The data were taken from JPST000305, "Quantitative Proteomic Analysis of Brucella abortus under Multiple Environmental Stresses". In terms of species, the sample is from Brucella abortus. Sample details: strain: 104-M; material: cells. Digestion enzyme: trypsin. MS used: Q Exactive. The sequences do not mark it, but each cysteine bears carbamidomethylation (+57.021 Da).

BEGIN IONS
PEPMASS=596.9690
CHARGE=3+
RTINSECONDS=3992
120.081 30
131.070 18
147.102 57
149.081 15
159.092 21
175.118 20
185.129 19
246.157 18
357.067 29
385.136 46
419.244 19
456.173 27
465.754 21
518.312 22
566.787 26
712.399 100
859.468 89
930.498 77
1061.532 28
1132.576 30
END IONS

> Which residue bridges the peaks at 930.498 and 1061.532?
The gap comes to 131.034. The residue that fits is methionine (M), residue mass 131.040.

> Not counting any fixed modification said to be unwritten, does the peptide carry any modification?
None to report.

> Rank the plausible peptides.
QGTDAALAMAFGHVMLR, probability 99%

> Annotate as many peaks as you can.
175.12	y1
419.24	y3
518.31	y4
712.40	y6
859.47	y7
930.50	y8
465.75	y8²⁺
1061.53	y9
1132.58	y10
566.79	y10²⁺
385.14	b4-NH3
456.17	b5-NH3
185.13	int. AL
120.08	immonium F

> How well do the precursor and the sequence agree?
The m/z calculates to 596.9676, so the error is +2.3 ppm.